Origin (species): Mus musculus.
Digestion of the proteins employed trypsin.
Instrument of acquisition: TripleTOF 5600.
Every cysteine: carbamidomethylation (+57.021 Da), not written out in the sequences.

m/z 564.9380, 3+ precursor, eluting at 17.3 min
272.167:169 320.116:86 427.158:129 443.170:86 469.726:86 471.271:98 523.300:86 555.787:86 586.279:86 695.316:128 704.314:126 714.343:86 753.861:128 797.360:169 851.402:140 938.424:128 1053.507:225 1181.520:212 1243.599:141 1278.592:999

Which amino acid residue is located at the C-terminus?
The residue is arginine (R).

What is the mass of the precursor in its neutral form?
Taking the proton mass 1.00728 off the m/z and then multiplying by 3 gives 1691.792 Da.

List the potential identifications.
VSVEPQDSHQDAQPR
Confidence: firm

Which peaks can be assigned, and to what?
272.17,y2
469.73,y8^2
471.27,y4
586.28,y5
695.32,y12-H2O^2
704.31,y12^2
714.34,y6
753.86,y13^2
797.36,y14^2
851.40,y7
938.42,y8
1181.52,y10
1278.59,y11